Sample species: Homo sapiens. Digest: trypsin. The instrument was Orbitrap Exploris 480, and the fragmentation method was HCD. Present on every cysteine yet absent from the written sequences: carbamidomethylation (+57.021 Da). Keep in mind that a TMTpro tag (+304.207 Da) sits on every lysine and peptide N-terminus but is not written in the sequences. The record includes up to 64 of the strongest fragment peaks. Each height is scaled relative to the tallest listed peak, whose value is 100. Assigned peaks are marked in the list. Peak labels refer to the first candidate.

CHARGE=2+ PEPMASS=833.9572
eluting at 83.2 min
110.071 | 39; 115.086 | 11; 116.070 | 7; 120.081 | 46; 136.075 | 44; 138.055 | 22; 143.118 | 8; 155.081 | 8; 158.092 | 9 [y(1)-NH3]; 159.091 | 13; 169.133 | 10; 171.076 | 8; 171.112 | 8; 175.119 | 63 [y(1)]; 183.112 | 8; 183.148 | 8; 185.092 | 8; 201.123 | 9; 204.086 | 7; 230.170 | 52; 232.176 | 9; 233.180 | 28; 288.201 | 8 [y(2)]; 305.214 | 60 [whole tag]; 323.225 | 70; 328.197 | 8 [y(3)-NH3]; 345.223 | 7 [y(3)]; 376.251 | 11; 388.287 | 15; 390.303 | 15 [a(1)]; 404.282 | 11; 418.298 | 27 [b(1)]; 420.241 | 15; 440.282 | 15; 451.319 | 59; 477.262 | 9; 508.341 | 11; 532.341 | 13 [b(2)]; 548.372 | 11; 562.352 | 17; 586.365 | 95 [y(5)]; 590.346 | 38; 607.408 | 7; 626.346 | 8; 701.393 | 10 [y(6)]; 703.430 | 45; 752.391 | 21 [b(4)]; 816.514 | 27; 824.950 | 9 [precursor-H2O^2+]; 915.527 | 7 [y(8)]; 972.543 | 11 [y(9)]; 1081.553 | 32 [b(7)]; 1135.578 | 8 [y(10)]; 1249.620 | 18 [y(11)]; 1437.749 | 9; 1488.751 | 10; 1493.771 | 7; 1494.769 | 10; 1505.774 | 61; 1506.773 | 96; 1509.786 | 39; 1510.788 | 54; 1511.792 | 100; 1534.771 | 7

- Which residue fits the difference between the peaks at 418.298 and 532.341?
  Spacing 114.043 -> asparagine (N), residue mass 114.043.

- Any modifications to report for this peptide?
  Yes. Modification list: dioxidation on M3.

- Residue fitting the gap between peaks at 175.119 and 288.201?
  The step is 113.082; leucine or isoleucine (L/I) has residue mass 113.084 and matches it.

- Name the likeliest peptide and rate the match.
  * LNM[+31.9898]GITDLQGLR 90%

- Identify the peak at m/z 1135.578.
  m/z 1135.578: y(10), the last 10 residues (MGITDLQGLR), charge 1+.

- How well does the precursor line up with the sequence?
  We calculate m/z 833.9595, so the error is -2.8 ppm.